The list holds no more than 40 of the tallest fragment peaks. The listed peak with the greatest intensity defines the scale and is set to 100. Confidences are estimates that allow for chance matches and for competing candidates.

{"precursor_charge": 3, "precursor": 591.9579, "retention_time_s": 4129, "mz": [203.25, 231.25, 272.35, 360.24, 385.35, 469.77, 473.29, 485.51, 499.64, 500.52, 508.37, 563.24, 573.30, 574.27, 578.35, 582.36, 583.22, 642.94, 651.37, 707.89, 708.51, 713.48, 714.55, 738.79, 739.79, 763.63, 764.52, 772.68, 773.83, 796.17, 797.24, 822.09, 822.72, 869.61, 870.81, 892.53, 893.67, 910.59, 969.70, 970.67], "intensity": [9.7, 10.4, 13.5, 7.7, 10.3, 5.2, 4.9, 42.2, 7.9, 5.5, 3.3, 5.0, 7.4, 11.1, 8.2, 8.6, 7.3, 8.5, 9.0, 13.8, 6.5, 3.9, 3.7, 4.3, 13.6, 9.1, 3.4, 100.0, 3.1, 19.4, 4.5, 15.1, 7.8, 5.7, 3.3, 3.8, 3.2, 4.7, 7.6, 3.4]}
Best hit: MVELQGTAEHQLFDR
Confidence in the match: 90%
Could also be: none found
Modifications: none
Theoretical neutral mass: 1772.8516 Da
Precursor mass error: +0.2 ppm
Matched intensity: 47%
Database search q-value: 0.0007
Neutral mass: 1772.852 Da
Peak labels: 203.25 -> a2 | 231.25 -> b2 | 360.24 -> b3 | 473.29 -> b4 | 508.37 -> y8^2 | 573.30 -> a5 | 578.35 -> y10-H2O^2 | 651.37 -> y11^2 | 707.89 -> y12^2 | 763.63 -> y13-H2O^2 | 772.68 -> y13^2 | 822.09 -> y14^2

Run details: The sample was taken from Myxococcus xanthus DK 1622. The digestion used trypsin. The instrument in this experiment was LTQ Orbitrap Velos; ions were fragmented by CID. MS2 resolution: low (0.5 m/z tolerance).